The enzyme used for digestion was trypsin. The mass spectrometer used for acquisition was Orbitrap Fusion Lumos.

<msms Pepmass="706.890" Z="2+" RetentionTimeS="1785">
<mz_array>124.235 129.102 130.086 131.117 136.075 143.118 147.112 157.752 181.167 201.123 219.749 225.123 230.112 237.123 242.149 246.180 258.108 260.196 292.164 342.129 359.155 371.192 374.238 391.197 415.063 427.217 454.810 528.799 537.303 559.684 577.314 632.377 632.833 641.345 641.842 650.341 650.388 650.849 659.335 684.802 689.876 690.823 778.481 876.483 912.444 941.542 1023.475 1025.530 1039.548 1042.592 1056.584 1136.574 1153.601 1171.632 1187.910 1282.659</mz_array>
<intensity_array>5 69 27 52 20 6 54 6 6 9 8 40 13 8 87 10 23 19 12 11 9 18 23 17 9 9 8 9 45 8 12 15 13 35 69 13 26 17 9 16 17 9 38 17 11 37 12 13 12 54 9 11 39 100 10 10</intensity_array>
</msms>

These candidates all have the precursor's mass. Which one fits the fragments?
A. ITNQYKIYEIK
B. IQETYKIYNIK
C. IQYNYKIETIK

Option: B; peptide: IQETYKIYNIK.

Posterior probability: 99%
Identified fragments:
  147.112 y1
  260.196 y2
  374.238 y3
  537.303 y4
  650.388 y5
  778.481 y6
  941.542 y7
  1042.592 y8
  1171.632 y9
  242.149 b2
  371.192 b3
  876.483 b7
  1039.548 b8
  129.102 y1-H2O
  130.086 y1-NH3
  577.314 y9-H2O(2+)
  1282.659 y10-NH3
  641.345 y10-H2O(2+)
  641.842 y10-NH3(2+)
  225.123 b2-NH3
  230.112 int(QE-CO)
  258.108 int(QE)
  292.164 int(YK)
  359.155 int(QET)
  391.197 int(IYN)
  136.075 imm(Y)